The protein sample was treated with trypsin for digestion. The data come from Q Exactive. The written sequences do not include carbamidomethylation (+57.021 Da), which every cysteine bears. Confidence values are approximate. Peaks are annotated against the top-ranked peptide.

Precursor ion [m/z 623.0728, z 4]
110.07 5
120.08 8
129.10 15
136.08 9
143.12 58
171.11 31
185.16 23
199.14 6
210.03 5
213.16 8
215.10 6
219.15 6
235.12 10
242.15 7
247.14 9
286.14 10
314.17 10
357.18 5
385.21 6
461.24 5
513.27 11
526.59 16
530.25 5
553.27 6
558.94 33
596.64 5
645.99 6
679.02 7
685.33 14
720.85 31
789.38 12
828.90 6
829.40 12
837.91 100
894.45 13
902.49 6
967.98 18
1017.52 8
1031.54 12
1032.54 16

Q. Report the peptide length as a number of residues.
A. The peptide has 23 residues.

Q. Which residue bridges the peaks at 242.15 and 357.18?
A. Gap of 115.03 observed, consistent with residue mass 115.03 for aspartate (D).

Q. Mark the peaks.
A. 513.27 (y9 2+), 685.33 (y12 2+ +TQD), 720.85 (y13 2+ +A), 789.38 (y14 2+ +H), 526.59 (y14 3+), 837.91 (y15 2+ +P), 558.94 (y15 3+), 894.45 (y16 2+ +L), 596.64 (y16 3+), 967.98 (y17 2+ +F), 1017.52 (y18 2+ +V), 171.11 (b2 +GL), 242.15 (b3 +A), 357.18 (b4 +D), 530.25 (y5-NH3), 828.90 (y15-H2O 2+), 829.40 (y15-NH3 2+), 143.12 (a2), 199.14 (int VV), 215.10 (int DV), 219.15 (int VF-CO), 235.12 (int PH), 247.14 (int VF), 286.14 (int ADV), 314.17 (int DVV), 385.21 (int ADVV), 461.24 (int DVVF), 110.07 (immonium H), 120.08 (immonium F)

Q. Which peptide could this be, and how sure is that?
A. GLADVVFLPHATQDNAHRAEATR
Est. probability: 0.99

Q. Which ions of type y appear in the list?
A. y9, y12, y13, y14, y15, y16, y17 and y18.

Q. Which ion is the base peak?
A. You are looking at y15 2+ at m/z 837.91, which corresponds to the last 15 residues (PHATQDNAHRAEATR), charge 2+.

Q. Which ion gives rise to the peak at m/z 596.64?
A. m/z 596.64 corresponds to y16 3+, i.e. the last 16 residues (LPHATQDNAHRAEATR), charge 3+.

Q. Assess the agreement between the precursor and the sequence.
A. Calc. m/z 623.0716, error +2.0 ppm.